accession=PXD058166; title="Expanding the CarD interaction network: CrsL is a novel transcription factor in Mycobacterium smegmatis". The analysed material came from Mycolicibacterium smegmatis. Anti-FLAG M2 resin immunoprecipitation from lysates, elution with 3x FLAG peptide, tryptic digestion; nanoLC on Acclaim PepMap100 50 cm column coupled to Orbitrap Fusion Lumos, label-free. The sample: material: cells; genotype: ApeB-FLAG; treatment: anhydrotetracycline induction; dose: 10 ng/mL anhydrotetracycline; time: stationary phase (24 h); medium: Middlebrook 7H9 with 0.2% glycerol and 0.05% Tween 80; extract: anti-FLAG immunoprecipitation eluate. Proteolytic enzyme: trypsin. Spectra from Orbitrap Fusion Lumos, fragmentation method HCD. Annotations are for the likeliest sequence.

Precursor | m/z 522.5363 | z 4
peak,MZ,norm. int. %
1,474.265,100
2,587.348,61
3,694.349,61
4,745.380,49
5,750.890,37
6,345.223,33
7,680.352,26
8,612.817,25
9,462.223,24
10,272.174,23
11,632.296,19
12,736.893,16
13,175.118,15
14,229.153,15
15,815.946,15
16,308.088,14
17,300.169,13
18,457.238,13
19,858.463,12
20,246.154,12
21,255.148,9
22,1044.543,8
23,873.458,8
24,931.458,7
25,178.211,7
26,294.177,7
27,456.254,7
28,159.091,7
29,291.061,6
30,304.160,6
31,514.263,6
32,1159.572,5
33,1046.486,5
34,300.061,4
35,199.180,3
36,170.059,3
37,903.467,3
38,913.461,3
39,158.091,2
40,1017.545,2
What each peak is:
* 175.12 = y1
* 246.15 = y2
* 345.22 = y3
* 474.27 = y4
* 587.35 = y5
* 294.18 = y5++
* 815.95 = y15++
* 873.46 = y16++
* 457.24 = b5
* 612.82 = b13++
* 694.35 = b14++
* 750.89 = b15++
* 158.09 = y1-NH3
* 456.25 = y4-H2O
Possible sequences:
1) AAAKDPDVGRGVSYLIEVAR | 0.90
Mods: none; Calculated mass: 2086.1171 Da; Precursor mass error: -0.5 ppm; Measured neutral mass: 2086.116 Da